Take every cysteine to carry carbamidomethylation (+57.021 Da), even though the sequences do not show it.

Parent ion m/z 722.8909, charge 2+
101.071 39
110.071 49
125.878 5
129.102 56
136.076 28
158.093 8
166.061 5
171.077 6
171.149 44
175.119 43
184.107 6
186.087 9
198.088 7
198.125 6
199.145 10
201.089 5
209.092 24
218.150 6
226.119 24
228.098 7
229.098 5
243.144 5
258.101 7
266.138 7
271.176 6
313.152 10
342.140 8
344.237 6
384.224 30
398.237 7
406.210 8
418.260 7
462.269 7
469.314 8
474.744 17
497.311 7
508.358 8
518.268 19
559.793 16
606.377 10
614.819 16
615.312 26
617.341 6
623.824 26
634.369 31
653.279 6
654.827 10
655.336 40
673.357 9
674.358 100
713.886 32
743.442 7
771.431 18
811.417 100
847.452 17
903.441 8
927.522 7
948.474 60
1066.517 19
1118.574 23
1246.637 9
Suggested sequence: VVQGLHHGVSQAGR
Confidence: high
Modifications: none; Formula: C61H101N23O18; Theoretical neutral mass: 1443.7695 Da; Precursor error: -1.6 ppm; From protein: Suprabasin (SBSN, Q6UWP8); Order not fixed by the main ion series: S10-G13
Ion assignments:
  101.071 imm(Q)
  110.071 imm(H)
  158.093 y(1)-NH3
  171.149 a(2)
  175.119 y(1)
  186.087 internal QG
  199.145 b(2)
  384.224 b(4)
  398.237 internal VQGL
  406.210 y(8)++
  469.314 a(5)
  474.744 y(9)++
  497.311 b(5)
  518.268 y(5)
  559.793 y(11)++
  614.819 y(12)-H2O++
  615.312 y(12)-NH3++
  617.341 y(6)
  623.824 y(12)++
  634.369 b(6)
  673.357 y(13)++
  674.358 y(7)
  713.886 parent-H2O++
  771.431 b(7)
  811.417 y(8)
  927.522 b(9)
  948.474 y(9)
  1118.574 y(11)
  1246.637 y(12)

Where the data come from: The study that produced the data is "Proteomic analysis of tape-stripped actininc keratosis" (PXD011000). The material is from Homo sapiens. Conditions of this sample: material: skin stratum corneum (tape strip); clinical group: normal skin. The proteins were cleaved with trypsin. MS instrument: Q Exactive | fragmentation: HCD.